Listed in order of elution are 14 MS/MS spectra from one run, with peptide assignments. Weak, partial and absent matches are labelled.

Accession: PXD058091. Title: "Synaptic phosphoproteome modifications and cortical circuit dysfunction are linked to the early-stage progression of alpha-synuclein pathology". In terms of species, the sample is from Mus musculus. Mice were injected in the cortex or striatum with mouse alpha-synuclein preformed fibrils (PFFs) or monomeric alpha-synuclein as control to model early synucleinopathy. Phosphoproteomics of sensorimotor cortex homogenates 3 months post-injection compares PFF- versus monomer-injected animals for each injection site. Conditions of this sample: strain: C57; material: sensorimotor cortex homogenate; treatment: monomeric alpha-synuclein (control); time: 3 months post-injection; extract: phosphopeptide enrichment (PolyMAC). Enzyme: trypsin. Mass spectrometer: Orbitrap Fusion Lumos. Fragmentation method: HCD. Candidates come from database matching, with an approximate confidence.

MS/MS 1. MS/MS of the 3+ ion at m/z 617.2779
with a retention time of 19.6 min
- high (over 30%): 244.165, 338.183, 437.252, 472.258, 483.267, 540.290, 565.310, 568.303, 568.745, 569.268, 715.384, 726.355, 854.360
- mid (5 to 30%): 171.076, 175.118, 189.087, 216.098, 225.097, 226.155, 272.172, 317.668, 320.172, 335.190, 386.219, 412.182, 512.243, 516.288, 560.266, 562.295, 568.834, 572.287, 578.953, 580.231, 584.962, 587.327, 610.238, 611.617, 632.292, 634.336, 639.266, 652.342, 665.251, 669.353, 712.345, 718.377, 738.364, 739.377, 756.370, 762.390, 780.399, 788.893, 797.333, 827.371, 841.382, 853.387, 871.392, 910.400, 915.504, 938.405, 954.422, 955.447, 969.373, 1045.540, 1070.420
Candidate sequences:
#1 LSHVQSQTN[+0.9840]GGTS[+79.9663]PMPK 90%
Formula: C73H121N22O30PS
Species: Mus musculus
Stretches of unproven order: L1-H3, G11-T12, P14-M15, P16-K17
Labelled peaks: {"244.165": "y2", "472.258": "y4", "639.266": "y5", "797.333": "y7", "854.360": "y8", "969.373": "y9", "1070.420": "y10", "338.183": "b3", "437.252": "b4", "565.310": "b5", "652.342": "b6", "780.399": "b7", "226.155": "y2-H2O", "756.370": "y8-H3PO4", "871.392": "y9-H3PO4", "320.172": "b3-H2O", "634.336": "b6-H2O", "317.668": "b6-H2O^2", "762.390": "b7-H2O", "216.098": "internal GGT"}

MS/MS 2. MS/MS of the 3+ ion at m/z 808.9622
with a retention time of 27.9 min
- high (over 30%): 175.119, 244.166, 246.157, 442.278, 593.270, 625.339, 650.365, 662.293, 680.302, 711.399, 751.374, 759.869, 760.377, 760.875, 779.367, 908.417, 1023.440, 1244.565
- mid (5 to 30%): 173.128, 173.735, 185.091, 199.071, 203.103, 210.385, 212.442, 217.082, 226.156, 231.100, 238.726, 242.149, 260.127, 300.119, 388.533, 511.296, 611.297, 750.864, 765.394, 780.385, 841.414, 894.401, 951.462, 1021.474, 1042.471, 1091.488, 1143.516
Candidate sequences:
#1 RASYDSVEDS[+79.9663]S[+79.9663]ESENS[+79.9663]PVAR 75%
#2 RASYDSVEDSS[+79.9663]ES[+79.9663]ENS[+79.9663]PVAR 15%
#3 RASYDSVEDS[+79.9663]SES[+79.9663]ENS[+79.9663]PVAR 10%
These differ only in where the modification sits.
Species: Mus musculus
Labelled peaks (best match): {"175.119": "y1", "246.157": "y2", "442.278": "y4", "593.270": "b5", "680.302": "b6", "779.367": "b7", "908.417": "b8", "1023.440": "b9", "511.296": "y5-H3PO4", "625.339": "y6-H3PO4", "841.414": "y8-H3PO4", "662.293": "b6-H2O", "751.374": "a7", "199.071": "internal ES-H2O", "217.082": "internal ES"}

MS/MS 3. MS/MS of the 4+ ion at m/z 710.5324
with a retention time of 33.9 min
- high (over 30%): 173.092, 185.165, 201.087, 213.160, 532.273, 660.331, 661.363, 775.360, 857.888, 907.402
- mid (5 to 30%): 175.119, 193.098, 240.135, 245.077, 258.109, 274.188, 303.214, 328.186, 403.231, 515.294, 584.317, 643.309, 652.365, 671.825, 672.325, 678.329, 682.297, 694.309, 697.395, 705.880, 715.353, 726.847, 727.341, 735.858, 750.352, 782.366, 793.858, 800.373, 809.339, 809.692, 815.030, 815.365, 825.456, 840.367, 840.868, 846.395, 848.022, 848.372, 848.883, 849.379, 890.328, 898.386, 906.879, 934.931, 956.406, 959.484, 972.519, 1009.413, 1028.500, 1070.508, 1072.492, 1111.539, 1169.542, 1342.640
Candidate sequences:
#1 AEGYEKTDDVS[+79.9663]EKT[+79.9663]S[+79.9663]LADQEEVR 75%
#2 AEGYEKT[+79.9663]DDVS[+79.9663]EKTS[+79.9663]LADQEEVR 10%
These differ only in where the modification sits.
Labelled peaks (best match): {"175.119": "y1", "274.188": "y2", "403.231": "y3", "532.273": "y4", "660.331": "y5", "775.360": "y6", "846.395": "y7", "959.484": "y8", "201.087": "b2", "258.109": "b3", "1009.413": "b9", "643.309": "y5-NH3", "1028.500": "y9-H3PO4", "173.092": "a2"}

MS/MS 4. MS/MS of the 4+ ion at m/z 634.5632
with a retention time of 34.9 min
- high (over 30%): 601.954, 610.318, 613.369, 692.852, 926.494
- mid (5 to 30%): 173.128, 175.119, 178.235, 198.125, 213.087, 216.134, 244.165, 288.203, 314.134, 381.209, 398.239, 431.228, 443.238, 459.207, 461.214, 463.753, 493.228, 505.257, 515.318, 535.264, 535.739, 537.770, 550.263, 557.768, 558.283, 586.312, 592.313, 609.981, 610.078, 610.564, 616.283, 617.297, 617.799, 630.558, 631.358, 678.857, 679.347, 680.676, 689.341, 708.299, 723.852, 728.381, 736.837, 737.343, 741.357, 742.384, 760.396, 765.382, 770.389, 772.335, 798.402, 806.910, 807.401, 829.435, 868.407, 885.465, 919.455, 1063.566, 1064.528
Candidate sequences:
#1 KSS[+79.9663]LPN[+0.9840]SKEVPSHHPTDPVELR 90%
Formula: C106H172N31O39P
Species: Mus musculus
Stretches of unproven order: K1-S2, S3-L4, P5-N6, S7-K8, P11-H13, P18-E20
Labelled peaks: {"175.119": "y1", "288.203": "y2", "613.369": "y5", "728.381": "y6", "829.435": "y7", "926.494": "y8", "463.753": "y8^2", "1063.566": "y9", "692.852": "y12^2", "742.384": "y13^2", "806.910": "y14^2", "609.981": "y16^3", "680.676": "y18^3", "216.134": "b2", "708.299": "b6", "736.837": "b13^2", "798.402": "y14-NH3^2", "198.125": "b2-H2O", "398.239": "b4-H3PO4", "610.318": "b6-H3PO4", "616.283": "b11-NH3^2", "610.078": "precursor-H3PO4^4", "213.087": "internal PN[+0.9840]", "314.134": "internal PTD", "459.207": "internal PSHH", "737.343": "b13^2 isotope"}

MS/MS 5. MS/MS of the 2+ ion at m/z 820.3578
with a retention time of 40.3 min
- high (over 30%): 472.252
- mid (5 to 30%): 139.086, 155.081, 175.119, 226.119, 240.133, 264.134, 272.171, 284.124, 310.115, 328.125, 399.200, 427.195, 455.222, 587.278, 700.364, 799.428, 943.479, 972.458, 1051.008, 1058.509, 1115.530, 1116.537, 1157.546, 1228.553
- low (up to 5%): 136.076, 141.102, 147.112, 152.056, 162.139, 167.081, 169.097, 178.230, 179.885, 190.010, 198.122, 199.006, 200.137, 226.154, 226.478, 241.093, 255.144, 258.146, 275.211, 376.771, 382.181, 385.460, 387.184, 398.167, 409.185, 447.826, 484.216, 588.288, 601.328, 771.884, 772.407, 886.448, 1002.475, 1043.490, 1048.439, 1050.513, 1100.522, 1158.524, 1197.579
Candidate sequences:
#1 S[+79.9663]GGGSVGN[+0.9840]GSVLDPAER 90%
Formula: C62H103N20O30P
Species: Mus musculus
Stretches of unproven order: S1-V6, G9-S10, P14-E16
Labelled peaks: {"175.119": "y1", "472.252": "y4", "587.278": "y5", "700.364": "y6", "799.428": "y7", "943.479": "y9", "1058.509": "y10", "1115.530": "y11", "455.222": "y4-NH3", "1197.579": "y12-NH3", "241.093": "b4-H3PO4", "328.125": "b5-H3PO4", "427.195": "b6-H3PO4", "484.216": "b7-H3PO4", "141.102": "internal PA-CO", "169.097": "internal PA", "284.124": "internal DPA", "1116.537": "y11 isotope"}

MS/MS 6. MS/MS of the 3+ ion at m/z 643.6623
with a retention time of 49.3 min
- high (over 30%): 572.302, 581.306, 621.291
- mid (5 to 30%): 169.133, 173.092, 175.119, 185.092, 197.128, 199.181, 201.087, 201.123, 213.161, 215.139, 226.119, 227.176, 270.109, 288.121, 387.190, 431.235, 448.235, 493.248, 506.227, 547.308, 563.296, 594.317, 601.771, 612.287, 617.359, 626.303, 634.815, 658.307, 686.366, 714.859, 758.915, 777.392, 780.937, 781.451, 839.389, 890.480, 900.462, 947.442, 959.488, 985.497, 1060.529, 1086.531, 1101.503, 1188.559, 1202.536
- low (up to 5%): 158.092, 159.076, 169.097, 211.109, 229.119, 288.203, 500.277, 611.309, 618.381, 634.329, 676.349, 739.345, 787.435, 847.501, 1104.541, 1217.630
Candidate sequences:
#1 GTEVIIITTDTS[+79.9663]PSGTKK picked at isotope +1 60%
#2 GTEVIIITTDT[+79.9663]SPSGTKK picked at isotope +1 15%
These differ only in where the modification sits.
Labelled peaks (best match): {"617.359": "y6", "1101.503": "y10", "1202.536": "y11", "601.771": "y11^2", "658.307": "y12^2", "714.859": "y13^2", "159.076": "b2", "288.121": "b3", "387.190": "b4", "500.277": "b5", "787.435": "y8-H3PO4", "1104.541": "y11-H3PO4", "1217.630": "y12-H3PO4", "270.109": "b3-H2O"}

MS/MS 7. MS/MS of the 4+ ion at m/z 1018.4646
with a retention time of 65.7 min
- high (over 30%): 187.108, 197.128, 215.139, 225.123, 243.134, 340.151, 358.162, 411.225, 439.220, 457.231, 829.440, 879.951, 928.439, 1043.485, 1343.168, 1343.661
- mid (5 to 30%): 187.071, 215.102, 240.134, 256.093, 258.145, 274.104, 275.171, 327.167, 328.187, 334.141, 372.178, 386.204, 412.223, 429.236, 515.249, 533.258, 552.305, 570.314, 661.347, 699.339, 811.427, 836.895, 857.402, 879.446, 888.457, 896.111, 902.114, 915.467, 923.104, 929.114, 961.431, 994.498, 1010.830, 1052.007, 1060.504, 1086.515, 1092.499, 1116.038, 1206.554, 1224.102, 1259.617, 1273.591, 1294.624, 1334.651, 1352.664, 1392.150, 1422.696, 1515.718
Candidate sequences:
#1 EIDVLEFGES[+79.9663]APAASKENSAAPSPGRPQSAS[+79.9663]PAKEEQK picked at isotope +1 25%
#2 EIDVLEFGESAPAASKENSAAPS[+79.9663]PGRPQSAS[+79.9663]PAKEEQK picked at isotope +1 15%
#3 EIDVLEFGESAPAAS[+79.9663]KENSAAPSPGRPQSAS[+79.9663]PAKEEQK picked at isotope +1 15%
#4 EIDVLEFGES[+79.9663]APAASKENSAAPS[+79.9663]PGRPQSASPAKEEQK picked at isotope +1 10%
These differ only in where the modification sits.
Labelled peaks (best match): {"275.171": "y2", "533.258": "y4", "661.347": "y5", "829.440": "y7", "1052.007": "y20^2", "243.134": "b2", "358.162": "b3", "457.231": "b4", "570.314": "b5", "258.145": "y2-NH3", "386.204": "y3-H2O", "515.249": "y4-H2O", "811.427": "y7-H2O", "836.895": "y15-NH3^2", "888.457": "y17-H3PO4^2", "928.439": "y17-H2O^2", "1043.485": "y20-NH3^2", "1392.150": "y27-NH3^2", "225.123": "b2-H2O", "340.151": "b3-H2O", "439.220": "b4-H2O", "552.305": "b5-H2O", "215.139": "a2", "429.236": "a4", "187.071": "internal GE", "187.108": "internal DV-CO", "215.102": "internal DV", "240.134": "internal APA", "327.167": "internal PAAS", "328.187": "internal IDV", "334.141": "internal EFG"}

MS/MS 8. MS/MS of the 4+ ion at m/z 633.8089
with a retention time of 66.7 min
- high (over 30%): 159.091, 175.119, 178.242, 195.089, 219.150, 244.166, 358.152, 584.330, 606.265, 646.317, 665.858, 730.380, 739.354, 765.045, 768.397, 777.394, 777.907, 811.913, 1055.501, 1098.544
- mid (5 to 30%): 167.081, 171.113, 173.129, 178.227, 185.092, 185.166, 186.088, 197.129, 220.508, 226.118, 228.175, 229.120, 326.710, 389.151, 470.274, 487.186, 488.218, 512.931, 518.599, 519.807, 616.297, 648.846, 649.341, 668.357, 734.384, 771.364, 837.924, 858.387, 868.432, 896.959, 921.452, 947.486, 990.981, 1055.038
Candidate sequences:
#1 GLLHGWSQSS[+79.9663]TEEVPRDVVPTR picked at isotope +2 35%
#2 GLLHGWSQS[+79.9663]STEEVPRDVVPTR picked at isotope +2 30%
#3 GLLHGWSQSST[+79.9663]EEVPRDVVPTR picked at isotope +2 20%
#4 GLLHGWS[+79.9663]QSSTEEVPRDVVPTR picked at isotope +2 5%
These differ only in where the modification sits.
Species: Mus musculus
Labelled peaks (best match): {"175.119": "y1", "470.274": "y8^2", "519.807": "y9^2", "584.330": "y10^2", "648.846": "y11^2", "171.113": "b2", "159.091": "immonium W"}

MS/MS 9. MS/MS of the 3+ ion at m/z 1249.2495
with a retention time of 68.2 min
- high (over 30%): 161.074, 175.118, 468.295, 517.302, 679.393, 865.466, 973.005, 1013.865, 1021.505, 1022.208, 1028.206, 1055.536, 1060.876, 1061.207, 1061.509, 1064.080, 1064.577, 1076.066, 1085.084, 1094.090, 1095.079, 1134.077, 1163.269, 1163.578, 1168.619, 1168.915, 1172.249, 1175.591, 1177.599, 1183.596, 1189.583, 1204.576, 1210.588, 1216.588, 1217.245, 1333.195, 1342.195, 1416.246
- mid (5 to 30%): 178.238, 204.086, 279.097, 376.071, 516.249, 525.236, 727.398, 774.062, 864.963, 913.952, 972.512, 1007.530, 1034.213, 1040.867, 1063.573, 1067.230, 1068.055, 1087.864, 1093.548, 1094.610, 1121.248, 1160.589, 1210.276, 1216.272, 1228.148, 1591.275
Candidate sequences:
#1 GMYDGPVFDLTTT[+79.9663]PKGGTPAGSTRGS[+79.9663]PTRPNPPVR picked at isotope +1 50%
#2 GMYDGPVFDLT[+79.9663]TTPKGGTPAGSTRGS[+79.9663]PTRPNPPVR picked at isotope +1 10%
#3 GMY[+79.9663]DGPVFDLTTTPKGGTPAGSTRGS[+79.9663]PTRPNPPVR picked at isotope +1 10%
#4 GMYDGPVFDLTTT[+79.9663]PKGGTPAGS[+79.9663]TRGSPTRPNPPVR picked at isotope +1 5%
These differ only in where the modification sits.
Labelled peaks (best match): {"175.118": "y1", "468.295": "y4", "679.393": "y6", "517.302": "y9^2", "913.952": "y17^2", "1021.505": "y20^2", "1134.077": "y22^2", "864.963": "y17-H3PO4^2", "972.512": "y20-H3PO4^2", "1085.084": "y22-H3PO4^2", "1175.591": "y23-H3PO4^2", "1333.195": "y26-H3PO4^2", "161.074": "a2", "1216.272": "precursor-H3PO4^3", "865.466": "y17-H3PO4^2 isotope", "973.005": "y20-H3PO4^2 isotope"}

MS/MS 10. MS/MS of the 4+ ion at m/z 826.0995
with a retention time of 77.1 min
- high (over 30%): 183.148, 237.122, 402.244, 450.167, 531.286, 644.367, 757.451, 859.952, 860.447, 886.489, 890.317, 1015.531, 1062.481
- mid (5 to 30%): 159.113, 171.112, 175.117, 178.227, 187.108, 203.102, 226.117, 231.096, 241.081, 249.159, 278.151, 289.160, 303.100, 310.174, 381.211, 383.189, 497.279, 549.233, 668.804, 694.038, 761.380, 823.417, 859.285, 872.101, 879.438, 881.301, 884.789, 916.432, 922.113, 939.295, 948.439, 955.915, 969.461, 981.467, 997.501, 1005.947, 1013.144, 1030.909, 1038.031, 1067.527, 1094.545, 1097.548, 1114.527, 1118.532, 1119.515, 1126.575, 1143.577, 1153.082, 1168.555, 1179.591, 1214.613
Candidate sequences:
#1 SVVNS[+79.9663]PHHS[+79.9663]TQS[+79.9663]DTC[+57.0215]PLAQEEILEINR 25%
#2 SVVNS[+79.9663]PHHS[+79.9663]T[+79.9663]QSDTC[+57.0215]PLAQEEILEINR 15%
#3 SVVNS[+79.9663]PHHST[+79.9663]QS[+79.9663]DTC[+57.0215]PLAQEEILEINR 15%
#4 SVVNS[+79.9663]PHHSTQS[+79.9663]DT[+79.9663]C[+57.0215]PLAQEEILEINR 5%
These differ only in where the modification sits.
Labelled peaks (best match): {"175.117": "y1", "289.160": "y2", "402.244": "y3", "531.286": "y4", "644.367": "y5", "757.451": "y6", "886.489": "y7", "1015.531": "y8", "187.108": "b2", "859.285": "b14^2", "939.295": "b15^2", "1126.575": "y9-NH3", "383.189": "b4-NH3", "890.317": "b15-H3PO4^2", "159.113": "a2"}

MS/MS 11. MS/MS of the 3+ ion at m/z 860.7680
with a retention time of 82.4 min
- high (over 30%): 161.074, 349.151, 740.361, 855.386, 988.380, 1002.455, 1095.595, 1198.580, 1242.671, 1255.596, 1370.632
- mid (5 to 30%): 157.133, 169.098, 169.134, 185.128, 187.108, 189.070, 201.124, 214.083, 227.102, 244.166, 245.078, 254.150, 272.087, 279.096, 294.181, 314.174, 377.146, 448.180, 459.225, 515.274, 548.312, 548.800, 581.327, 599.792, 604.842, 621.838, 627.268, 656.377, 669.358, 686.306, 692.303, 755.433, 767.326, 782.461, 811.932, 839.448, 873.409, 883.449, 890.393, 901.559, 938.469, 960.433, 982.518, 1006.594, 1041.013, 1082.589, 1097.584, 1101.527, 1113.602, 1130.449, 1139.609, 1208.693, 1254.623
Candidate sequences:
#1 LAEPVASSQVLIVAAAAPTSPDHS[+79.9663]PA picked at isotope +1 50%
#2 LAEPVASSQVLIVAAAAPTS[+79.9663]PDHSPA picked at isotope +1 40%
These differ only in where the modification sits.
Species: Mus musculus
Labelled peaks (best match): {"187.108": "y2", "988.380": "y9", "1130.449": "y11", "686.306": "y14^2", "185.128": "b2", "314.174": "b3", "581.327": "b6", "883.449": "b9", "982.518": "b10", "1095.595": "b11", "1208.693": "b12", "1113.602": "b23^2", "169.098": "y2-H2O", "692.303": "y7-H3PO4", "890.393": "y9-H3PO4", "157.133": "a2"}

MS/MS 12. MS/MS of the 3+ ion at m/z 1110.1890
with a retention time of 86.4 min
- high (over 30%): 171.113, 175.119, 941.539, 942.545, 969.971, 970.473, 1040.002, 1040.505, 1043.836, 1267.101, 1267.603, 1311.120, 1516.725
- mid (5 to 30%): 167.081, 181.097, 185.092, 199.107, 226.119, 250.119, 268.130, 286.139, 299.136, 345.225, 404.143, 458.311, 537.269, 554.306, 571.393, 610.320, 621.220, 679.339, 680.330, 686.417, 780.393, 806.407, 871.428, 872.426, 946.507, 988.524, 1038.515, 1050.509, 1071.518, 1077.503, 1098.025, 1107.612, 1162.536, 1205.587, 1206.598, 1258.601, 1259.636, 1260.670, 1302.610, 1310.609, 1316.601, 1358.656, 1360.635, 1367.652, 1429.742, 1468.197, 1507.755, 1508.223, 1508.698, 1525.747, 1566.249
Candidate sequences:
#1 TPPSNLSPIEDAS[+79.9663]PTEELRQAAEMEELHR picked at isotope +1 90%
Formula: C136H220N39O54PS
Stretches of unproven order: T1-P2, P3-L6, S7-S13, P14-E16, E17-E25, E26-H28
Labelled peaks: {"175.119": "y1", "554.306": "y4", "806.407": "y13^2", "969.971": "y16^2", "199.107": "b2", "610.320": "b6", "1040.002": "y18-H3PO4^2", "1267.101": "y22-H3PO4^2", "1310.609": "y23-H3PO4^2", "181.097": "b2-H2O", "679.339": "b7-H2O", "680.330": "b7-NH3", "171.113": "a2", "299.136": "internal PSN", "970.473": "y16^2 isotope", "1040.505": "y18-H3PO4^2 isotope", "1267.603": "y22-H3PO4^2 isotope", "1311.120": "y23-H3PO4^2 isotope"}

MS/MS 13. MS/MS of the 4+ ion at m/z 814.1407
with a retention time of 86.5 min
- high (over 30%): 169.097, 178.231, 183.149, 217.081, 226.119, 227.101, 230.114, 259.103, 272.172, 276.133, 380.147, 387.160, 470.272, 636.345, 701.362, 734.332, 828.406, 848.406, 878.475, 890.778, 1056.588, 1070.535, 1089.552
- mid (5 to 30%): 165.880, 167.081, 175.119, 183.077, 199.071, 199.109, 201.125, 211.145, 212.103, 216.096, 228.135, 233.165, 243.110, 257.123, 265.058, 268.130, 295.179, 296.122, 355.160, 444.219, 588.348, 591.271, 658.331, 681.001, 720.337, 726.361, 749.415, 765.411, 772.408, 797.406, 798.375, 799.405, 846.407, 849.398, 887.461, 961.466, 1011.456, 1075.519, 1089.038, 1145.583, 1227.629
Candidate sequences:
#1 SGNQVSEYISNTFLDKQHEVEIPS[+79.9663]PTPR picked at isotope +1 75%
#2 SGNQVSEYISN[+0.9840]TFLDKQHEVEIPS[+79.9663]PTPR 10%
A deamidated peptide is hard to tell from a heavier isotope of the unmodified one.
Species: Mus musculus
Labelled peaks (best match): {"175.119": "y1", "272.172": "y2", "470.272": "y4", "734.332": "y6", "1075.519": "y9", "259.103": "b3", "387.160": "b4", "636.345": "y6-H3PO4", "878.475": "y8-H3PO4", "1145.583": "y20-H3PO4^2", "380.147": "internal SEY"}

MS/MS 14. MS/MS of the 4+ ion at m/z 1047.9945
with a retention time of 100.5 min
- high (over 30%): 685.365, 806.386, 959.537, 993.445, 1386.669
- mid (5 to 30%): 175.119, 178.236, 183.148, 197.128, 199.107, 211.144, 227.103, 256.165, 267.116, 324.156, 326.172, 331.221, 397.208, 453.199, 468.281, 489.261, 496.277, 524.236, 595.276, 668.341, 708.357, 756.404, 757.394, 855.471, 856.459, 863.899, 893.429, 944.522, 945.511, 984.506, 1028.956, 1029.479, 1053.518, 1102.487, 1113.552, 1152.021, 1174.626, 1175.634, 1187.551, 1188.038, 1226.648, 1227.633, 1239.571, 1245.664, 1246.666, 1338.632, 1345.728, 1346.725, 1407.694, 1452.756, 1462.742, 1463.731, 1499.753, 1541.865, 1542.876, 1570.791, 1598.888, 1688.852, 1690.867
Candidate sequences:
#1 APLDVPES[+79.9663]PKPFSQIQAVFAGSDDPFATALSMSEMDRR picked at isotope +1 70%
#2 APLDVPESPKPFS[+79.9663]QIQAVFAGSDDPFATALSMSEMDRR picked at isotope +1 15%
These differ only in where the modification sits.
Species: Mus musculus
Labelled peaks (best match): {"175.119": "y1", "331.221": "y2", "806.386": "y14^2", "863.899": "y15^2", "993.445": "y18^2", "1028.956": "y19^2", "1102.487": "y20^2", "1152.021": "y21^2", "1187.551": "y22^2", "397.208": "b4", "496.277": "b5", "1338.632": "b37^3", "468.281": "a5", "326.172": "internal PLD", "685.365": "internal PKPFSQ"}